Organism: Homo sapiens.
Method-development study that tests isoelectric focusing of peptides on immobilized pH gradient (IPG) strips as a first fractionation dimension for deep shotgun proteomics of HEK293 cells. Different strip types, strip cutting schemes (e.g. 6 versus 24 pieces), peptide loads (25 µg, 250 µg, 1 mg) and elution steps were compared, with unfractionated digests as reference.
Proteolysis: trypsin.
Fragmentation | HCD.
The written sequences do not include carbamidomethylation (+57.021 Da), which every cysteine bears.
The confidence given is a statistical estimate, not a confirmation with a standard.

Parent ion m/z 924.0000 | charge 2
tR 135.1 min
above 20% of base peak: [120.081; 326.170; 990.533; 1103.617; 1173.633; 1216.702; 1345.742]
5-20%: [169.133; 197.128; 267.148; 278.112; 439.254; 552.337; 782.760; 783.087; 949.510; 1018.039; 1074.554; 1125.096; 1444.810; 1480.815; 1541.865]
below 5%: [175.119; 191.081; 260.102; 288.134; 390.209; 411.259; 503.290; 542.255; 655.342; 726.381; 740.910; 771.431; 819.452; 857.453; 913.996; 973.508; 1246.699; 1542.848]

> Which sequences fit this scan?
ASFPVQ(+0.98)ILPNLYLGSAR (99%)

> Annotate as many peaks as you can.
F immonium	120.081
int. PV-CO	169.133
y1	175.119
int. PV	197.128
b3-H2O	288.134
int. PVQ(+0.98)	326.170
y4	390.209
int. PVQ(+0.98)I	439.254
y5	503.290
int. PVQ(+0.98)IL	552.337
b7-H2O	726.381
y14^2	771.431
y9-NH3	973.508
y9	990.533
y10	1103.617
y11	1216.702
y12	1345.742
y13	1444.810
y14	1541.865

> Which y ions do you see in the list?
y1, y4, y5, y9, y10, y11, y12, y13 and y14.